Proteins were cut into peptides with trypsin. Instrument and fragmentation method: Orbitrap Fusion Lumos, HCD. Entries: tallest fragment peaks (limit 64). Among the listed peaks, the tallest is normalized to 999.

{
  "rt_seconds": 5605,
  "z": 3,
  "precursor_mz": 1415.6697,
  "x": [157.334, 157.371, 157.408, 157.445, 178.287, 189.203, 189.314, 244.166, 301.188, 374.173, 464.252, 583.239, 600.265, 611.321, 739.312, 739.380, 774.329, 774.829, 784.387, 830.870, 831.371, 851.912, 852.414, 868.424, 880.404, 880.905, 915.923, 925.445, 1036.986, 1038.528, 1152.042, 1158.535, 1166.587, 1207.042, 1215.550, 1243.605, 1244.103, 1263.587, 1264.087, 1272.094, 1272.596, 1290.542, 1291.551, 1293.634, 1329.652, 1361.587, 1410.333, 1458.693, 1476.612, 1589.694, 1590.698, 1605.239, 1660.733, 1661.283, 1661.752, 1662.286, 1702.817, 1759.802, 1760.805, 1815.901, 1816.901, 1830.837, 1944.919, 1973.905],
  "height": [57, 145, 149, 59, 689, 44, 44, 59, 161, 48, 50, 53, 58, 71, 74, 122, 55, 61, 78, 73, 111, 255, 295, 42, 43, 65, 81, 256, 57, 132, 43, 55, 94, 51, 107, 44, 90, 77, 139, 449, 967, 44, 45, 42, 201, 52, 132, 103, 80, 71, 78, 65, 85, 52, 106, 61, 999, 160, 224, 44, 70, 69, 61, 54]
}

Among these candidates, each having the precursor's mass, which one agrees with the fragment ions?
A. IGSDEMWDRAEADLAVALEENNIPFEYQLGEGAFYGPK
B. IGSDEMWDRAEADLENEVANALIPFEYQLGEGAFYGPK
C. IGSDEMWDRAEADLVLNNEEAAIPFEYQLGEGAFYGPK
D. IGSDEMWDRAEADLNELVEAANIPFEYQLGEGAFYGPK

A

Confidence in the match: 99%
Assigned peaks: 1702.817 y15+, 1272.596 b23++ M+1, 1272.094 b23++, 852.414 y15++ M+1, 925.445 y9+, 851.912 y15++, 1760.805 b16+ M+1, 1329.652 y12+, 301.188 y3+, 1759.802 b16+, 1264.087 b23-NH3++ M+1, 1038.528 y10+, 739.380 y7+, 831.371 b15++ M+1, 1215.550 b22++, 1458.693 y13+, 1166.587 y11+, 1244.103 y22++ M+1, 1660.733 b15+, 915.923 b17++, 1476.612 b13+, 1590.698 b14+ M+1, 1263.587 b23-NH3++, 830.870 b15++, 1589.694 b14+, 611.321 y5+, 1816.901 y16+ M+1, 1830.837 b17+, 880.905 b16++ M+1, 244.166 y2+, 1036.986 b19++, 1158.535 b21++, 1361.587 b12+, 1207.042 b22-NH3++, 464.252 y4+, 374.173 PFE internal, 1291.551 b11+ M+1, 1815.901 y16+, 1290.542 b11+, 1243.605 y22++, 880.404 b16++, 868.424 y8+